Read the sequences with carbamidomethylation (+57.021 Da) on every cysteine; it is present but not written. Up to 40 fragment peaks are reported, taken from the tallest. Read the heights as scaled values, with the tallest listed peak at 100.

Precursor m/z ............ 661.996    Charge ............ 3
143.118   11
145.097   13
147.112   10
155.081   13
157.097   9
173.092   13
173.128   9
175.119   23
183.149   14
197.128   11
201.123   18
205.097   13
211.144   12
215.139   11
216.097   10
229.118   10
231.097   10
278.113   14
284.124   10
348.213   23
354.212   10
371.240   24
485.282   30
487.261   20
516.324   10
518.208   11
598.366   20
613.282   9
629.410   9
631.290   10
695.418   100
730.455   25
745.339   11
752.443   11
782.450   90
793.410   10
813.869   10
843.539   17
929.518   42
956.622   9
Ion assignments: 175.119 (y1 +R) | 371.240 (y3 +PV) | 485.282 (y4 +N) | 598.366 (y5 +L) | 695.418 (y6 +P) | 348.213 (y6 2+) | 782.450 (y7 +S) | 929.518 (y8 +F) | 173.092 (b2 +AT) | 518.208 (b5 +ETD) | 631.290 (b6 +I) | 354.212 (y3-NH3) | 155.081 (b2-H2O) | 284.124 (b3-H2O) | 613.282 (b6-H2O) | 145.097 (a2) | 183.149 (internal PL-CO) | 197.128 (internal PV) | 201.123 (internal DI-CO) | 211.144 (internal PL) | 229.118 (internal DI) | 231.097 (internal TE) | 278.113 (internal YN)
Interpretation: ATETDIYNFFSPLNPVR, probability 0.99
Modified residues: none
Formula: C91H134N22O28
Matched intensity: 72%
Bond coverage: 10 of 16
Residues the ladder does not order: A1-T2, E3-D5, Y7-F9, P15-V16

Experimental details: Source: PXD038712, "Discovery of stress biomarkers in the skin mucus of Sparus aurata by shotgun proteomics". The sample was sourced from Sparus aurata. Conditions of this sample: material: skin mucus; treatment: hypoxia. The peptides result from digestion with trypsin. Recorded on Q Exactive.